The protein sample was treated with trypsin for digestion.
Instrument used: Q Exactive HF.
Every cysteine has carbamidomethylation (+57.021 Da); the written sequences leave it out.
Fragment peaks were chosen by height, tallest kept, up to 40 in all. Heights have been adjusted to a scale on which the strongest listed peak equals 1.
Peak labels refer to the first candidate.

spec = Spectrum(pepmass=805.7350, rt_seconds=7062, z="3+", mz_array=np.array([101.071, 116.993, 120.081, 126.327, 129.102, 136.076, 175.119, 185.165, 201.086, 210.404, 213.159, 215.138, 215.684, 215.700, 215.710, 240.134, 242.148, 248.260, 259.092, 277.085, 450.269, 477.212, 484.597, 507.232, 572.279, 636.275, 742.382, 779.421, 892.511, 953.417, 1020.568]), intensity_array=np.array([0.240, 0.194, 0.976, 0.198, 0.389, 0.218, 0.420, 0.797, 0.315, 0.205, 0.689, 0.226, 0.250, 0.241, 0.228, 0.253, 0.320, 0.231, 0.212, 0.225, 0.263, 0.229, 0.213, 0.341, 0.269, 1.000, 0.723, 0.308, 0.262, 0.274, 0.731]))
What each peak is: y1 +R at 175.12; y4 +NM[Oxidation]A at 507.23; y5 +E at 636.28; y8 +M[Oxidation]GI at 953.42; y8 2+ at 477.21; b2 +[Gln->pyro-Glu]-QK at 240.13; b4 +PI at 450.27; b7 +TDL at 779.42; b8 +L at 892.51; b9 +Q at 1020.57; y5-CH4SO at 572.28; y7-CH4SO at 742.38; Imm-Q at 101.07
Ranking:
#1 [Gln->pyro-Glu]-QKPITDLLQLAEEM[Oxidation]GIENM[Oxidation]AR (0.90)
Elemental formula: C102H171N27O36S2 | Theoretical neutral mass: 2414.1821 Da | Mass error: +0.4 ppm | Intensity explained: 46% | Cleavages seen: 9 of 20 | Precursor neutral mass: 2414.183 Da